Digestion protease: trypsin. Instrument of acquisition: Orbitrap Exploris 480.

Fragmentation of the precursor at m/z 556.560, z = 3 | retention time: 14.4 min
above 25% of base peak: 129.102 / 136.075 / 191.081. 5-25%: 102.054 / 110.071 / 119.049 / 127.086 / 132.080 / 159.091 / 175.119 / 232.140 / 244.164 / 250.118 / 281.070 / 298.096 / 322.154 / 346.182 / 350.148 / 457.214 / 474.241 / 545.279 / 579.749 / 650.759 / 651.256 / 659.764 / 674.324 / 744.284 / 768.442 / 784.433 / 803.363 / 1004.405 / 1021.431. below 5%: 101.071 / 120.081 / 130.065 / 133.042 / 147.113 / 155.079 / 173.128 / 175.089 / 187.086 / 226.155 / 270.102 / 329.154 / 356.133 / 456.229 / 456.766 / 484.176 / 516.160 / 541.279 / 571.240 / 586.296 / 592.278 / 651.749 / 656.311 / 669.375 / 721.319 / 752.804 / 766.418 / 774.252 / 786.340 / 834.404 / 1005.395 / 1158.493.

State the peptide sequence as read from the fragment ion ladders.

The precursor is at m/z 556.560, its charge is 3+, and its neutral mass is 1666.658 Da.

The y ions, taken from the C-terminus, build up from water plus a proton (19.018):
y1 175.119: +156.101 = R
y2 232.140: +57.021 = G
y3 346.182: +114.042 = N
y4 474.241: +128.059 = Q
y5 545.279: +71.038 = A
y6 674.324: +129.045 = E
y7 803.363: +129.039 = E
y 1021.431: +218.068 = a gap, perhaps A + M(+15.99), or M + S
y 1158.493: +137.062 = H
Taking the last y ion from MH+ leaves 509.17 = an unread stretch

From these steps alone: [509.17]H[218.068]EEAQNGR.

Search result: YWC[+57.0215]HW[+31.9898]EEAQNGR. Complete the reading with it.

- YWC[+57.0215]: calculated 509.173, observed 509.17
- W[+31.9898]: calculated 218.069, observed 218.068
Total: 1666.658 Da calculated, 1666.658 Da from the precursor.

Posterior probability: 90%
Matched peaks:
101.07: Q immonium
102.05: E immonium
110.07: H immonium
133.04: C(cam) immonium
136.08: Y immonium
159.09: W immonium
175.12: y1
232.14: y2
270.10: int. C[+57.0215]H-CO
298.10: int. C[+57.0215]H
322.15: a2
329.15: y3-NH3
346.18: y3
350.15: b2
356.13: int. HW[+31.9898]
456.23: y4-H2O
457.21: y4-NH3
474.24: y4
484.18: int. WC[+57.0215]H
545.28: y5
571.24: y9-NH3^2
579.75: y9^2
650.76: y10-H2O^2
651.26: y10-NH3^2
656.31: y6-H2O
659.76: y10^2
674.32: y6
744.28: y11-NH3^2
752.80: y11^2
786.34: y7-NH3
803.36: y7
1004.41: y8-NH3
1021.43: y8
1158.49: y9